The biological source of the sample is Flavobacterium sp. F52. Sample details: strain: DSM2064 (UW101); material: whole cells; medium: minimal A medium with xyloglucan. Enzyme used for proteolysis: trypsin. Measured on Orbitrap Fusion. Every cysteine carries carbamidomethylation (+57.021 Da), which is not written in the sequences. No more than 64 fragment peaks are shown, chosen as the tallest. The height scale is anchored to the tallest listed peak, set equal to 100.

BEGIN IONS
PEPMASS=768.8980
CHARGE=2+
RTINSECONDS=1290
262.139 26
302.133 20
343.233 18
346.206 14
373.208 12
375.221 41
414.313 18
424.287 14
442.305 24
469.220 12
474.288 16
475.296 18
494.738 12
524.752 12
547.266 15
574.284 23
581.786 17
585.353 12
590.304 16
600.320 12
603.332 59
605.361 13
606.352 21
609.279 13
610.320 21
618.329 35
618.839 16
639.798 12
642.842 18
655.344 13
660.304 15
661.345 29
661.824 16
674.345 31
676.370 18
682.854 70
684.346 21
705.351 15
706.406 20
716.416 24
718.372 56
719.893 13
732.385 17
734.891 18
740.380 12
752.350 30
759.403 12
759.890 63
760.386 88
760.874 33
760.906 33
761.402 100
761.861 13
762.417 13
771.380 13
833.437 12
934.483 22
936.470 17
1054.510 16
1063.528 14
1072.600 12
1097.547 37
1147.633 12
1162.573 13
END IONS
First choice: TAEYNNKIEVLDK [99%]
Modifications: none | Formula: C67H109N17O24 | Monoisotopic mass: 1535.7831 Da | Precursor mass error: -1.1 ppm | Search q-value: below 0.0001 | Source protein: Ribonuclease Y (rny, A0A444VW74) | Precursor neutral mass: 1535.781 Da | Order not shown by the fragments: N5-K7, D12-K13
Annotated peaks: 262.139 y2, 375.221 y3, 474.288 y4, 603.332 y5, 716.416 y6, 1072.600 y9, 618.329 y10^2, 682.854 y11^2, 718.372 y12^2, 302.133 b3, 1162.573 b10, 581.786 b10^2, 674.345 y11-17^2, 759.890 precursor-18^2, 760.386 precursor-17^2